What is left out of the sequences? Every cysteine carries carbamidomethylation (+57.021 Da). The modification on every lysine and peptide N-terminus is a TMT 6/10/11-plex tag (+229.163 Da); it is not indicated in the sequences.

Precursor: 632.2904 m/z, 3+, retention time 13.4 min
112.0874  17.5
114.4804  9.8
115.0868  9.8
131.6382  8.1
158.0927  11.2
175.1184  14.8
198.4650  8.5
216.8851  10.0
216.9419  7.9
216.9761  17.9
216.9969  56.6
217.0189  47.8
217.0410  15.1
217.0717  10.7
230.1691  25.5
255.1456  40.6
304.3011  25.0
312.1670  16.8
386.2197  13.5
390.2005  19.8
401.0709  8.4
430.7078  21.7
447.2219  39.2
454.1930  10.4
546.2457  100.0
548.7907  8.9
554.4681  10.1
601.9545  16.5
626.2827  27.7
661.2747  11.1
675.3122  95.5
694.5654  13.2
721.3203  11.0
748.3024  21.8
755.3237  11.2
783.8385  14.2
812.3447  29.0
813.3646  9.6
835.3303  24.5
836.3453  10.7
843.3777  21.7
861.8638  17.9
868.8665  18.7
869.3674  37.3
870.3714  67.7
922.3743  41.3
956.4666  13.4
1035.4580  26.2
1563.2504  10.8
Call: CGPCRLSSSDCGGPR (99%)
Modified residues: only the fixed ones; Chemical formula: C70[13C]4H124N25[15N]O26S3; Calculated mass: 1893.8447 Da; Explained intensity: 58%; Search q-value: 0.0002; Precursor neutral mass: 1893.849 Da; Order not shown by the fragments: P3-R5
Identified fragments: 112.09 Imm-R-NH3, 158.09 y1-NH3+, 175.12 y1+, 230.17 whole tag, 255.15 y2-NH3+, 312.17 y3-NH3+, 386.22 y4+, 390.20 b1+, 430.71 b5++, 447.22 b2+, 546.25 y5+, 626.28 prec-H2O+++, 661.27 y6+, 675.31 b10++, 748.30 y7+, 755.32 b11++, 783.84 b12++, 812.34 b13++, 835.33 y8+, 843.38 b5-NH3+, 922.37 y9+, 956.47 b6-NH3+, 1035.46 y10+

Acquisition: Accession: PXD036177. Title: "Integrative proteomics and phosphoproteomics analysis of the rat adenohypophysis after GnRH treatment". The material is from Rattus norvegicus. Sample conditions: material: adenohypophysis; multiplexed conditions: negative control and GnRH (gonadorelin) treated. The digestion used trypsin. The measurements used Q Exactive HF as the mass spectrometer and HCD for fragmentation.